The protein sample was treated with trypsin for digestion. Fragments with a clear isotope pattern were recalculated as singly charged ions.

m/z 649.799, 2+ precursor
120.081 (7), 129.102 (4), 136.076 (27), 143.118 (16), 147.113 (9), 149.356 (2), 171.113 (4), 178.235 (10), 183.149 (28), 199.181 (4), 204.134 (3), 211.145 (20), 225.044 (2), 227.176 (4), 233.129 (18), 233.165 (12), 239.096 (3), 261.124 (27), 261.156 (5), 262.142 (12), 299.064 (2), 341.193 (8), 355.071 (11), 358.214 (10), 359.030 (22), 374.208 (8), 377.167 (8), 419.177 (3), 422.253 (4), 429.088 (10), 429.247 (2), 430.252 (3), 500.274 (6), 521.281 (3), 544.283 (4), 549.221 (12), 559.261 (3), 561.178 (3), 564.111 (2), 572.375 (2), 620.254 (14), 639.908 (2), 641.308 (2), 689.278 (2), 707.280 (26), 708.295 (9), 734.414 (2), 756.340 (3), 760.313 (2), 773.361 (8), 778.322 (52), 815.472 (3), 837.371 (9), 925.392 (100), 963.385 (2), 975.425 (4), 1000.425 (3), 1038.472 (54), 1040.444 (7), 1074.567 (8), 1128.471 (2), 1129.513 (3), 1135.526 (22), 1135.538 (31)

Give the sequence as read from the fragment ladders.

The precursor's neutral mass is 1297.583 Da, given m/z 649.799 and charge 2+.

Start at 19.018 (water plus a proton) and follow the y series from the C-terminus:
y1 147.113: +128.095 = K
y2 262.142: +115.029 = D
y3 377.167: +115.025 = D
y5 549.221: +172.054 = a mass that would fit D + G
y6 620.254: +71.033 = A
y7 707.280: +87.026 = S
y8 778.322: +71.042 = A
y9 925.392: +147.070 = F
y10 1038.472: +113.080 = L/I
y11 1135.526: +97.054 = P
Spacing between the final y ion and MH+: 163.06 = Y

b series (read from the N-terminus; start 1.007, a proton):
b2 261.124: +260.117 = a mass that would fit L/I + M(+15.99), or P + Y
b3 374.208: +113.084 = L/I
b4 521.281: +147.073 = F

Together the steps give YPLFASA<172.054>DDK, with each open stretch written as its mass. I and L are not distinguished.

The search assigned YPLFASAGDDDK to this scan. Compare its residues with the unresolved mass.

The gap of 172.054 is GD, calculated 172.048.
The peptide's calculated mass is 1297.583 Da.

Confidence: 99%
Peak identities:
120.081  imm. F
129.102  y(1)-H2O
136.076  imm. Y
147.113  y(1)
183.149  PL-CO internal
211.145  PL internal
233.129  a(2)
261.124  b(2)
262.142  y(2)
358.214  PLF internal
374.208  b(3)
377.167  y(3)
521.281  b(4)
549.221  y(5)
559.261  y(11)-H2O^2
620.254  y(6)
689.278  y(7)-H2O
707.280  y(7)
760.313  y(8)-H2O
778.322  y(8)
925.392  y(9)
1038.472  y(10)
1135.526  y(11)